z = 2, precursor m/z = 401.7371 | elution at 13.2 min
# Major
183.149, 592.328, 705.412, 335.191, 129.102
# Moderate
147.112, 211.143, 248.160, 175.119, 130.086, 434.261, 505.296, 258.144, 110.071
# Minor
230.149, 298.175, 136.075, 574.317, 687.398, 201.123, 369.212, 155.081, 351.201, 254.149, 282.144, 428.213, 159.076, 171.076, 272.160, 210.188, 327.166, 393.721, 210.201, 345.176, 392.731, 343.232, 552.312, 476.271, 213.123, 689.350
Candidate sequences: {"PLSAVSTK": "high"}
Monoisotopic mass: 801.4596 Da
Precursor error: +0.0 ppm
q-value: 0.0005
Annotated peaks:
- 129.102: y1-18
- 130.086: y1-17
- 147.112: y1
- 159.076: int SA
- 183.149: a2
- 201.123: int LS
- 211.143: b2
- 230.149: y2-18
- 248.160: y2
- 254.149: int LSA-18
- 258.144: int SAV
- 272.160: int LSA
- 298.175: b3
- 335.191: y3
- 345.176: int SAVS
- 351.201: b4-18
- 369.212: b4
- 392.731: precursor-18^2
- 434.261: y4
- 505.296: y5
- 574.317: y6-18
- 592.328: y6
- 687.398: y7-18
- 705.412: y7

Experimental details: Sample origin: Actinia fragacea. Sample conditions: extract: SDT buffer protein extract, trypsin digest. The peptides result from digestion with trypsin. Measured on Q Exactive HF.